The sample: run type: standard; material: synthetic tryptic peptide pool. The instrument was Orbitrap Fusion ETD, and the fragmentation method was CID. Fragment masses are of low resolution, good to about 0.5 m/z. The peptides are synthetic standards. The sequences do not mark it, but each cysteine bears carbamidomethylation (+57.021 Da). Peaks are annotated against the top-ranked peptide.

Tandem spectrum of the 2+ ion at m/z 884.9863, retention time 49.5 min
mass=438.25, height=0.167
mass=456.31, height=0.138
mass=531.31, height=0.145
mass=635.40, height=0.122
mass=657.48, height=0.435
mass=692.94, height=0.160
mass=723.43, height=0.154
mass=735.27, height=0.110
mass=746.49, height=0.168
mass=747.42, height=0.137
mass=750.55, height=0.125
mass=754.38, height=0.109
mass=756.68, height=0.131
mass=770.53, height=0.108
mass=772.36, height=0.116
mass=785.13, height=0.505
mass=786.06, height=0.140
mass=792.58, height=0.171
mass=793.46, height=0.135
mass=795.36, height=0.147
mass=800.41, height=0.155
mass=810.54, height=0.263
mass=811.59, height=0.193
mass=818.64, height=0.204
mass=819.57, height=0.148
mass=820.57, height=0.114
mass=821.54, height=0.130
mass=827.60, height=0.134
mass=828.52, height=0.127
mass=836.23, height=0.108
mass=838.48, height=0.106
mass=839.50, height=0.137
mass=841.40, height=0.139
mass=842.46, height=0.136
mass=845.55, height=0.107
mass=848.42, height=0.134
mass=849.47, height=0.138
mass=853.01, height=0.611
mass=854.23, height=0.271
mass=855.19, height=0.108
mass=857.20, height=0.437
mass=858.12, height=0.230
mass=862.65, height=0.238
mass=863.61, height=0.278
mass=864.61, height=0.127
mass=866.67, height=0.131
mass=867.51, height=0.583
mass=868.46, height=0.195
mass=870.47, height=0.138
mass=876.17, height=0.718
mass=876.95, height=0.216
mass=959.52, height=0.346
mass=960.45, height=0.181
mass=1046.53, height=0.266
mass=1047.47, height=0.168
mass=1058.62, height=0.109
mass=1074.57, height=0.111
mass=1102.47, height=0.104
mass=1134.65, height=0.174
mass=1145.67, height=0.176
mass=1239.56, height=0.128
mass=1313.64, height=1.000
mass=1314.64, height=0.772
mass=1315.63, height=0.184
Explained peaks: {"438.25": "b5-H2O", "456.31": "b5", "635.40": "y6", "657.48": "y13 2+", "692.94": "y14 2+", "723.43": "b8", "810.54": "b9", "876.17": "p-H2O 2+", "959.52": "y9", "960.45": "y9 isotope", "1046.53": "y10", "1047.47": "y10 isotope", "1134.65": "b12", "1313.64": "y13", "1314.64": "y13 isotope"}
Ranked matches:
* GLTLAPGLSPARPLFGSD	99%
Precursor error: +3.5 ppm
Backbone bonds with an ion: 5 of 17
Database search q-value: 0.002